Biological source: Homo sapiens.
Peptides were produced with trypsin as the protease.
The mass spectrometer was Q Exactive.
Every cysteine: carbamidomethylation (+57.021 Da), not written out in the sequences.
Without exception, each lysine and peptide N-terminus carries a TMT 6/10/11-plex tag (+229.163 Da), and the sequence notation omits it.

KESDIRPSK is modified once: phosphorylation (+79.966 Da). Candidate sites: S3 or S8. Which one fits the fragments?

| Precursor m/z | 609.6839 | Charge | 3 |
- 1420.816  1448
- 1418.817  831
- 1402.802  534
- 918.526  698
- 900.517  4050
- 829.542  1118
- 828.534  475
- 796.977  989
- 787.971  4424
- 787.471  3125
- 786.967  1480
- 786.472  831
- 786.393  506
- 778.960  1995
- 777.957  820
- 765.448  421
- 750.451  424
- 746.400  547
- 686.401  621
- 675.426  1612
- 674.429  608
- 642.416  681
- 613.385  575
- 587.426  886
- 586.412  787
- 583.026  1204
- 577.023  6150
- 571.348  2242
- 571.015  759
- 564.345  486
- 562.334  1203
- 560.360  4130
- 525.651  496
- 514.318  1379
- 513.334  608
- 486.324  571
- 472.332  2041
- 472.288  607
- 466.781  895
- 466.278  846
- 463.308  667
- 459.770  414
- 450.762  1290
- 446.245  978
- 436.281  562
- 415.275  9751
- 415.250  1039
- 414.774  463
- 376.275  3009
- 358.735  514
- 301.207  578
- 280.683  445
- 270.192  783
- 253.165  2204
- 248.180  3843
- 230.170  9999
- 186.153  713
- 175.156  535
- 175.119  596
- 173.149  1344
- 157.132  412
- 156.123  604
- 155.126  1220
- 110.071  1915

S3, not S8, is consistent with y5 2+ at 415.275, y3 at 560.360 and y5 at 829.542. Site = S3; peptide = KES(ph)DIRPSK.

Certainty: 0.99
Annotated peaks:
376.28,y1
463.31,y2
560.36,y3
280.68,y3 2+
829.54,y5
415.28,y5 2+
587.43,b1
358.74,b2 2+
900.52,b4-H3PO4
450.76,b4-H3PO4 2+
577.02,precursor-H3PO4 3+
230.17,cleaved tag